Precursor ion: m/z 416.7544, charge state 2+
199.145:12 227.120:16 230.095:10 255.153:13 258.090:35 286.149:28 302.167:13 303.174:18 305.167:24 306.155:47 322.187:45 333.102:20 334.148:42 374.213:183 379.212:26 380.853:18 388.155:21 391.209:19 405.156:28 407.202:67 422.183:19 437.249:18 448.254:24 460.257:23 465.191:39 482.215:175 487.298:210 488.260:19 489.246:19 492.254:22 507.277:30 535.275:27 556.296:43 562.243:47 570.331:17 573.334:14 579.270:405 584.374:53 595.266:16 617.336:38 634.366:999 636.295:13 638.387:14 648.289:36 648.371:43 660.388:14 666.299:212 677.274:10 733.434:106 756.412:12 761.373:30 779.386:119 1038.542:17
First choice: VVFIAQR (0.99)
Error: -2.9 ppm; Share of listed intensity explained: 45%; Backbone bonds with an ion: 5 of 6; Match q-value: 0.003; Source protein: Small ribosomal subunit protein eS7 (Rps7, P62082); Organism: Mus musculus; Neutral mass: 831.494 Da; Stretches of unproven order: Q6-R7
Identified fragments: 199.15: b2+, 286.15: y2-NH3+, 303.17: y2+, 374.21: y3+, 460.26: int FIAQ, 487.30: y4+, 617.34: y5-NH3+, 634.37: y5+, 733.43: y6+

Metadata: The sample under study is from Mus musculus. Experimental condition: treatment: proximity-dependent biotinylation of Lima1 interactors; extract: anti-biotin antibody enrichment of biotinylated peptides. The sample was digested using trypsin. Analysis was carried out on timsTOF Pro. The peak lists were processed by MaxQuant, which moves fragments of known charge to their 1+ m/z.